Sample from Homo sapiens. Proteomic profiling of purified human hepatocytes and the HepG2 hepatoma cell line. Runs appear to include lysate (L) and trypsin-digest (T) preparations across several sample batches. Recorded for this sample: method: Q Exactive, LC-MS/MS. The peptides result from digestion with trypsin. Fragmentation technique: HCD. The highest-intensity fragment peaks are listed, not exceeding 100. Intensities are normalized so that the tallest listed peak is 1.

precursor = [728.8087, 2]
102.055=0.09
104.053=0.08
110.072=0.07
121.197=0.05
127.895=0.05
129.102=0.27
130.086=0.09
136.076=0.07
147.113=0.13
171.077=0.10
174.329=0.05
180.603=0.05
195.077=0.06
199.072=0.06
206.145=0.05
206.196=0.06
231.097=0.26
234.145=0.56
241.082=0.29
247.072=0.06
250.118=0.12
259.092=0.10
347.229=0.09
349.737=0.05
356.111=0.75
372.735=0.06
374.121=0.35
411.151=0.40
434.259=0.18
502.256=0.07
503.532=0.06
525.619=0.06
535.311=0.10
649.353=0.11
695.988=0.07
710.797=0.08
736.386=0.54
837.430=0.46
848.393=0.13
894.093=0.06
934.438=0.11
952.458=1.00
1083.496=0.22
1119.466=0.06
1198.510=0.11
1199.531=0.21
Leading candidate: EEN[Deamidated]MDTSNTSISK (prob. 99%)
Formula: C56H93N15O28S; Calculated mass: 1455.6035 Da; Mass error: -0.5 ppm; Intensity explained: 74%; Protein match: La-related protein 7 (LARP7, Q4G0J3); Taxon: Homo sapiens; Observed mass: 1455.603 Da; Residues the ladder does not order: none
Ion assignments: a1+ 102.055; imm(M) 104.053; y1-H2O+ 129.102; y1-NH3+ 130.086; y1+ 147.113; a2+ 231.097; y2+ 234.145; b2-H2O+ 241.082; int N[Deamidated]M 247.072; b2+ 259.092; y3+ 347.229; b3-H2O+ 356.111; b3+ 374.121; y4+ 434.259; y5+ 535.311; y6+ 649.353; y7+ 736.386; y8+ 837.430; y9-H2O+ 934.438; y9+ 952.458; y10+ 1083.496; y11+ 1198.510